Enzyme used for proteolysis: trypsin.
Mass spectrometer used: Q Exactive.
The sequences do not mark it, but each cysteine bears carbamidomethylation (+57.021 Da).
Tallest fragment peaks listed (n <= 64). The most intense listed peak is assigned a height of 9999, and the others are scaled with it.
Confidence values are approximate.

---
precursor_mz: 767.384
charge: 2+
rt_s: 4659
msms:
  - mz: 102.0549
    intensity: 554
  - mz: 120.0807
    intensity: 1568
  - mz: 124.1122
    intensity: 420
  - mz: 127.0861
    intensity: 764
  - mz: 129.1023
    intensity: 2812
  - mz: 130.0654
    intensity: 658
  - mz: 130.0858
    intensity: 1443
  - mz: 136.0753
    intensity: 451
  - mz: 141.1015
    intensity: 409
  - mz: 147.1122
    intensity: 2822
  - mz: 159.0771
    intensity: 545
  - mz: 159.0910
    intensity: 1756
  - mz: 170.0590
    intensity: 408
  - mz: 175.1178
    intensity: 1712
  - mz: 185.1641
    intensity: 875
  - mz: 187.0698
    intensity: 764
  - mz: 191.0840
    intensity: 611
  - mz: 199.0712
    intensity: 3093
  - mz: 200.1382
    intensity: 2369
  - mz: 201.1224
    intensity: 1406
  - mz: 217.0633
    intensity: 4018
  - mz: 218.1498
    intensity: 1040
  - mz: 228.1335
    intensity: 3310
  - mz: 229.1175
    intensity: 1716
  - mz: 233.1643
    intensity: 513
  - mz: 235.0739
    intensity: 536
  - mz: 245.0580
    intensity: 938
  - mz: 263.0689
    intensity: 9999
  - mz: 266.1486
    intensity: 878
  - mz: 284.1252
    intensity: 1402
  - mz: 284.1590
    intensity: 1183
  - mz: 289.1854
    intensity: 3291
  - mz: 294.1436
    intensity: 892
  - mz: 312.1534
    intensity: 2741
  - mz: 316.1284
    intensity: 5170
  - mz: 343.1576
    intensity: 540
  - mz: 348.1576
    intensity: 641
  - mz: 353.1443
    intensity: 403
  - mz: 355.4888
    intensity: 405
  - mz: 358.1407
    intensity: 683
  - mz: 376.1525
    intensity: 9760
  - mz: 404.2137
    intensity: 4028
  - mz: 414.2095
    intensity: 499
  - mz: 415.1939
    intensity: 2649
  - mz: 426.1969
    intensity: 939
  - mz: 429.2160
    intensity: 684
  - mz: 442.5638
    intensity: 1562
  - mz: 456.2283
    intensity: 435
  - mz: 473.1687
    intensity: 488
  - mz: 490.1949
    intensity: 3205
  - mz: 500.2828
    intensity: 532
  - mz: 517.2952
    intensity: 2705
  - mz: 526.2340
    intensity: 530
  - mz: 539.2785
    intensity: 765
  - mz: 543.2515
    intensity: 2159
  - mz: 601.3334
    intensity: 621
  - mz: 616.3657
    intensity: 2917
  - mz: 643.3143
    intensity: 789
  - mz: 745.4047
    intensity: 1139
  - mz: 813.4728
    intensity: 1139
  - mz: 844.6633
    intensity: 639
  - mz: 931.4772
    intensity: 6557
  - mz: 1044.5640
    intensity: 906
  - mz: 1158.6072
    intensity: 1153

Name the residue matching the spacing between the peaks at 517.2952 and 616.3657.
Peak-to-peak difference 99.0705; matches valine (V), residue mass 99.0684.

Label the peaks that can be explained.
102.0549	immonium E
129.1023	y1-H2O
130.0858	y1-NH3
147.1122	y1
159.0771	int. DA-CO
159.0910	immonium W
187.0698	int. DA
199.0712	b2-CH4SO
200.1382	y2-H2O
201.1224	y2-NH3
218.1498	y2
228.1335	int. IN
229.1175	int. DI
235.0739	a2
245.0580	b2-H2O
263.0689	b2
289.1854	y3
312.1534	b3-CH4SO
316.1284	int. WE
343.1576	int. DIN
348.1576	a3
358.1407	b3-H2O
376.1525	b3
404.2137	y4
414.2095	int. NIW
415.1939	int. WEV
426.1969	b4-CH4SO
473.1687	b4-NH3
490.1949	b4
517.2952	y5
539.2785	b5-CH4SO
543.2515	int. NIWE
616.3657	y6
745.4047	y7
931.4772	y8
1044.5640	y9
1158.6072	y10

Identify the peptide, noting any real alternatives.
M[+15.9949]DINIWEVIDAAK
Confidence: 0.99

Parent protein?
Nucleotide sugar dehydrogenase (HMPREF9195_00266, A0AA87NT00, Treponema medium), residues 245 to 257; number of other genes with the same peptide: 1.

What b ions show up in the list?
b2, b3 and b4.